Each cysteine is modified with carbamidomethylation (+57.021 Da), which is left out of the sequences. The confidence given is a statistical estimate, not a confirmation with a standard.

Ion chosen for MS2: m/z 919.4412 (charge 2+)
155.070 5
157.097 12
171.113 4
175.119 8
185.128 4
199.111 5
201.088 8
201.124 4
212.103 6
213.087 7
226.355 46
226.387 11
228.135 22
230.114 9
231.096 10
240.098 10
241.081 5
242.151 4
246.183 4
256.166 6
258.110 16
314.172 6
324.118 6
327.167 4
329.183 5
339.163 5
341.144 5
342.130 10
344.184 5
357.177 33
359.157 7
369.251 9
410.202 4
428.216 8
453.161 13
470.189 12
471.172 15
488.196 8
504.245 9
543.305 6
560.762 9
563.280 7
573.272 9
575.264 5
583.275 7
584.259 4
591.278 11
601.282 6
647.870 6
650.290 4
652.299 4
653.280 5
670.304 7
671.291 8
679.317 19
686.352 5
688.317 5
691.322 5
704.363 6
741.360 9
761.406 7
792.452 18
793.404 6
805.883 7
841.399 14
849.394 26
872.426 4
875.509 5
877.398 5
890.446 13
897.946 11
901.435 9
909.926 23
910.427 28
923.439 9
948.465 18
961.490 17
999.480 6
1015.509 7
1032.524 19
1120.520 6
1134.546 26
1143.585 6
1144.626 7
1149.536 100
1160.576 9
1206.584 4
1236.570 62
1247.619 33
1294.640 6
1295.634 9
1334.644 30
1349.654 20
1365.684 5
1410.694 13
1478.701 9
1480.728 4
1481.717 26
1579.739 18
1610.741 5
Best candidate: (+43.01)-LAEFSSQAAEEEEKVK [80%]
Neutral mass: 1836.868 Da
Annotated peaks:
1247.619  y11
357.177  b3
1334.644  y12
1481.717  y13
228.135  b2
1032.524  y9
961.490  y8
841.399  y15²⁺
890.446  y7
157.097  b1
591.278  b5
1160.576  y10
741.360  y13²⁺
573.272  b5-H2O
504.245  b4
563.280  a5
805.883  y14²⁺
761.406  y6
329.183  a3
877.398  b8
339.163  b3-H2O
1610.741  y14
246.183  y2
872.426  y7-H2O

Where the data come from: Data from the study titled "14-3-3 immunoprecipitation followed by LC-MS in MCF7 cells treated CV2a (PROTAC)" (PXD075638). The sample was taken from Homo sapiens. Recorded for this sample: strain: MCF7; material: cells; extract: pan-14-3-3 immunoprecipitation. For digestion, trypsin was used. Setup: Orbitrap Exploris 480, HCD.